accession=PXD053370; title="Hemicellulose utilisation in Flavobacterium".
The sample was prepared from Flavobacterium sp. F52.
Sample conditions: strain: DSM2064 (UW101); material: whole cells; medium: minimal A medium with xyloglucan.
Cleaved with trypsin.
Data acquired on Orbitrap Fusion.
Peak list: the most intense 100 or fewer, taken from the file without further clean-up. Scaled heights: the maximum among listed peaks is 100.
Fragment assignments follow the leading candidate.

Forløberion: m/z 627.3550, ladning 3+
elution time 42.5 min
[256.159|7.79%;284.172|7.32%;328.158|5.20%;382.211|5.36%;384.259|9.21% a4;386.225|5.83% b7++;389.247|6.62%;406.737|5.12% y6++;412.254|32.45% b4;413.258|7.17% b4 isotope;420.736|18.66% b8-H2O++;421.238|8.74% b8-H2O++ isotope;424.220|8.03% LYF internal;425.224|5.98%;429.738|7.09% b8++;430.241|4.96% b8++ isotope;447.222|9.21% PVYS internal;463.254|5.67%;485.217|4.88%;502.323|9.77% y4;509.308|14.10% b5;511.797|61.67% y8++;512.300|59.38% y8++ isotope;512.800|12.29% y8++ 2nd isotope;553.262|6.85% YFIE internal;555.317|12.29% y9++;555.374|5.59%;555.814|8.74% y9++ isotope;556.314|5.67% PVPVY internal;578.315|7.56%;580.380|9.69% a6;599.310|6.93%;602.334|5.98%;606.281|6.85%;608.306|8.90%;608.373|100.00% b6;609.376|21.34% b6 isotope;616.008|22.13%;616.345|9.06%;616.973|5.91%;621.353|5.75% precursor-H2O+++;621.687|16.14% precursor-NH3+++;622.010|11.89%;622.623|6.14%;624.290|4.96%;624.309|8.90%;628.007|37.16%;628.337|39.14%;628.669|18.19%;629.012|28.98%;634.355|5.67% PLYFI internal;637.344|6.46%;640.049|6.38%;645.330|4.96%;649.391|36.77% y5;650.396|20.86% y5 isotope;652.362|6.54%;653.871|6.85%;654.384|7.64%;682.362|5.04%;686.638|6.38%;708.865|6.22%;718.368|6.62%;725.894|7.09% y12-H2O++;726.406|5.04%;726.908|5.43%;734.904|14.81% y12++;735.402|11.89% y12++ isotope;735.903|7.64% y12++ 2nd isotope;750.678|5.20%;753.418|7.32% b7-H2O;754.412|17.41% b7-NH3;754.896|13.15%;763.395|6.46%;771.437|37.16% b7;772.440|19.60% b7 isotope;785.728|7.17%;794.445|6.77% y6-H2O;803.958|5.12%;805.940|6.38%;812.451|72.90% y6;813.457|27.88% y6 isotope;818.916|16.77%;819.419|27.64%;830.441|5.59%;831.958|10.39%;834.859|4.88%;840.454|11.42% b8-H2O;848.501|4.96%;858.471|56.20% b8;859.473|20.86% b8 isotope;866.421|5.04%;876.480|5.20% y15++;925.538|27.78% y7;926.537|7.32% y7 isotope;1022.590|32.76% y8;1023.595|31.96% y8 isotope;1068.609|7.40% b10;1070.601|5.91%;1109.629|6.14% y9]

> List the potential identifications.
KSPVPVYSPLYFIEIK
Confidence in the match: high

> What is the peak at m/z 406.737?
That peak, m/z 406.737, is y6++: the last 6 residues (YFIEIK), charge 2+.